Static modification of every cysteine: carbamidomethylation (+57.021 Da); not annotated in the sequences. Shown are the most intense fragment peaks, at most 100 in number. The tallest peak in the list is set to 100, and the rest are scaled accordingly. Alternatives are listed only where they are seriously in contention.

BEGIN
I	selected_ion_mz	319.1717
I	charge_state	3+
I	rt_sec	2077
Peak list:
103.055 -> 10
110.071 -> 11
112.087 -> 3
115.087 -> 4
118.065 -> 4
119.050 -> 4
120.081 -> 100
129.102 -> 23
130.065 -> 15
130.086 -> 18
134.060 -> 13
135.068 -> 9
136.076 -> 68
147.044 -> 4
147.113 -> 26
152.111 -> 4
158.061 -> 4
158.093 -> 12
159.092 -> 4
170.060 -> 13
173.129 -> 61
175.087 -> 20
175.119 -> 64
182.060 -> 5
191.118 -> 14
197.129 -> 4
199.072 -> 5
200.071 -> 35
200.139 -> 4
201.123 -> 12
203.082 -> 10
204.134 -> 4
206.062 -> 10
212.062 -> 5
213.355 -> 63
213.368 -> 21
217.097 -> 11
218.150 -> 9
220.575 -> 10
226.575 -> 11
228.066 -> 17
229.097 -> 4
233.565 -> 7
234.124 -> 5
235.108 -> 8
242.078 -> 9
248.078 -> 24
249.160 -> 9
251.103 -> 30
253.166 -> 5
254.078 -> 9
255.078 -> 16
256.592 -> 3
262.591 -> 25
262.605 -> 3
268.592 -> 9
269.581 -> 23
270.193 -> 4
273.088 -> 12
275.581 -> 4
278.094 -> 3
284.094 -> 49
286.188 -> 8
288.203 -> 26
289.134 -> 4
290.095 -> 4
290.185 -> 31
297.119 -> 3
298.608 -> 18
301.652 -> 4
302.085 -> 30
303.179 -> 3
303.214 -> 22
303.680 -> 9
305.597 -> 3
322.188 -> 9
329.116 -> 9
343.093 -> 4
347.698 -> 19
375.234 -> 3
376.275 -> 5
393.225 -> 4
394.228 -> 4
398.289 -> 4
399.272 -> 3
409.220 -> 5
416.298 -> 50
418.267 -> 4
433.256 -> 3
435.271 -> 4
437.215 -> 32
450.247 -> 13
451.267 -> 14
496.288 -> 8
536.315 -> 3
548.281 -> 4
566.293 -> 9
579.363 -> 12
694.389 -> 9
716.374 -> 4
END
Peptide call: NFDYLRK, very high
Modified residues: none
Formula: C44H66N12O12
Mass error: +1.0 ppm
Matched intensity: 30%
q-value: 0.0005
Protein's organism: Homo sapiens
Order not shown by the fragments: N1-F2
Identified fragments: 112.087 is imm(R-NH3), 120.081 is imm(F), 129.102 is y1-H2O, 130.086 is y1-NH3, 136.076 is imm(Y), 147.113 is y1, 152.111 is y2 2+, 200.139 is y3-NH3 2+, 234.124 is a2, 286.188 is y2-NH3, 290.185 is y4 2+, 303.214 is y2, 347.698 is y5 2+, 398.289 is y3-H2O, 399.272 is y3-NH3, 416.298 is y3, 433.256 is internal YLR, 548.281 is internal DYLR, 579.363 is y4, 694.389 is y5

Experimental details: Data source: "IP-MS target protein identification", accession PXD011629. Conditions of this sample: material: SDS-PAGE gel band of immunoprecipitate; treatment: immunoprecipitation with monoclonal antibody; extract: antibody pull-down, in-gel digest. Digested with trypsin. Acquired with HCD fragmentation.